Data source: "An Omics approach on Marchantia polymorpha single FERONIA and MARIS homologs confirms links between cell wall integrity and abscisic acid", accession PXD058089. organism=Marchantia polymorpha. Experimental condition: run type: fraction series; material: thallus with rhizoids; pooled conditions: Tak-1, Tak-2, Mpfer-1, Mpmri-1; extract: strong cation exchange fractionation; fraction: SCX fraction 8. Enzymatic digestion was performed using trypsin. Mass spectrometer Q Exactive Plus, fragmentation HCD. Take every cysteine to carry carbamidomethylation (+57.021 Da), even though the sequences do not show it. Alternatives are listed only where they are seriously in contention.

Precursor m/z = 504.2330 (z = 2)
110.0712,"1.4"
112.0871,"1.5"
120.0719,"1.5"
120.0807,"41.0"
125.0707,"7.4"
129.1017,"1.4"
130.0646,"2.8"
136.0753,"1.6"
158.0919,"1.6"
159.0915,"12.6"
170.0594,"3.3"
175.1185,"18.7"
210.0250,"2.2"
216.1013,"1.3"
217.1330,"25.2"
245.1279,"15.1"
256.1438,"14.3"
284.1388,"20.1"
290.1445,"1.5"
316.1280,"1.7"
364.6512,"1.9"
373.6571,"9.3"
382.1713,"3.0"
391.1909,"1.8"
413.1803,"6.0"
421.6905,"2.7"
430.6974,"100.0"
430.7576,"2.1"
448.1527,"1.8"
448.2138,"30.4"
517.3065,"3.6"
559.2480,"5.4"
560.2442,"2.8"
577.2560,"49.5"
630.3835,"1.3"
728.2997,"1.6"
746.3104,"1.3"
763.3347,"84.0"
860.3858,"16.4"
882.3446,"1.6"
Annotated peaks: 175.12 y1, 290.14 y2, 391.19 y3, 448.21 y4, 577.26 y5, 763.33 y6, 382.17 y6^2, 860.39 y7, 430.70 y7^2, 245.13 b2, 560.24 b4, 158.09 y1-NH3, 559.25 y5-H2O, 746.31 y6-NH3, 373.66 y6-NH3^2, 421.69 y7-H2O^2, 217.13 a2, 256.14 internal-PW-CO, 284.14 internal-PW, 316.13 internal-WE, 413.18 internal-PWE, 112.09 imm. R-NH3, 120.08 imm. F, 159.09 imm. W
Candidates, best first:
1) FPWEGTDR	99%
Precursor error: +0.6 ppm; Intensity explained: 93%; Bond coverage: 7 of 7; Source protein: Eukaryotic translation initiation factor 2 subunit beta (AXG93_1024s1010, A0A176VPK6); Protein positions: 122-129; Taxon: Marchantia polymorpha; Observed mass: 1006.451 Da; Residues the ladder does not order: none